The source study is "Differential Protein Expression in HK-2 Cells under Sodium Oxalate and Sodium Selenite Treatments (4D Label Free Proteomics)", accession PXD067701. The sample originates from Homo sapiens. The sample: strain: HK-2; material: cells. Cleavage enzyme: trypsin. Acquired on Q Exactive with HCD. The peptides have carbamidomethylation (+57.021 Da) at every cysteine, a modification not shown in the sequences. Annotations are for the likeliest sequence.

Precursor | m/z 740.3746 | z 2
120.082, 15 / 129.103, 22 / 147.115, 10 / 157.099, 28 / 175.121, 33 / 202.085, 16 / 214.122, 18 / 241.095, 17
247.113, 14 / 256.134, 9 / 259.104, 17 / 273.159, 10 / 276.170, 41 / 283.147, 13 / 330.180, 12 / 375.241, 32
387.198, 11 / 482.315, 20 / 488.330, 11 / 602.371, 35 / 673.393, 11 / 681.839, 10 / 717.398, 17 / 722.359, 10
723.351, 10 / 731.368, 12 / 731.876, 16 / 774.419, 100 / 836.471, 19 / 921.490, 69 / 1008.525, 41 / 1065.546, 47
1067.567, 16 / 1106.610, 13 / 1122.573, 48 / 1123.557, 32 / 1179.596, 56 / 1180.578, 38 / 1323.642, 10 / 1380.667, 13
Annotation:
y1 +R 175.121
y2 +T 276.170
y3 +V 375.241
y4 +L 488.330
y5 +N 602.371
y6 +D 717.398
y7 +G 774.419
y8 +F 921.490
y9 +S 1008.525
y10 +G 1065.546
y11 +G 1122.573
y12 +G 1179.596
y14 +GS 1323.642
y15 +G 1380.667
b2 +VG 157.099
b3 +G 214.122
y15-H2O^2 681.839
b4-H2O 283.147
a2 129.103
parent-H2O^2 731.368
int GGS 202.085
immonium F 120.082
parent-H2O^2+i 731.876
Matches:
#1 VGGSGGGSFGDNLVTR [0.99]
PTMs: none
Monoisotopic mass: 1478.7114 Da
Error: +15.7 ppm
Matched intensity: 72%
Bond coverage: 15 of 15
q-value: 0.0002
Protein: Prelamin-A/C (LMNA, P02545)
Residues: 629-644
Precursor neutral mass: 1478.735 Da
Peptide ends: one end was not made by the enzyme